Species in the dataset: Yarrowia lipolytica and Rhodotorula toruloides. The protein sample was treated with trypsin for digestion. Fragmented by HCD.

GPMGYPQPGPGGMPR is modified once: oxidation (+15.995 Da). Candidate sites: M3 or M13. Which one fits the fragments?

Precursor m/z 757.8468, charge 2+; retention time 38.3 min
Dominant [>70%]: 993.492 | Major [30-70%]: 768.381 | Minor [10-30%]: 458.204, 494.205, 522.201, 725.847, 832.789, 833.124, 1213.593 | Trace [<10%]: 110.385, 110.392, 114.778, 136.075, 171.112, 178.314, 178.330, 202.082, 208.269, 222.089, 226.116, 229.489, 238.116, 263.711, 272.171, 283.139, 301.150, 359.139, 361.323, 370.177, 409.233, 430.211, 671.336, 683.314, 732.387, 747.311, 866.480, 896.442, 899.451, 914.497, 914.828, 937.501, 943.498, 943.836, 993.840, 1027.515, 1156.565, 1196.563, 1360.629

What is seen for y8 at 768.381, y10 at 993.492 and y12 at 1213.593 fits M3 and does not fit M13. The location is M3: GPM(+15.99)GYPQPGPGGMPR.

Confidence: 0.98
Labelled peaks: imm(Y) = 136.075; y2 = 272.171; QPG internal = 283.139; b4 = 359.139; b5-CH4SO = 458.204; a5 = 494.205; b5 = 522.201; y7 = 671.336; b7-CH4SO = 683.314; p-CH4SO^2 = 725.847; b7 = 747.311; y8 = 768.381; y9 = 896.442; y10 = 993.492; y11 = 1156.565; y12-NH3 = 1196.563; y12 = 1213.593; y13 = 1360.629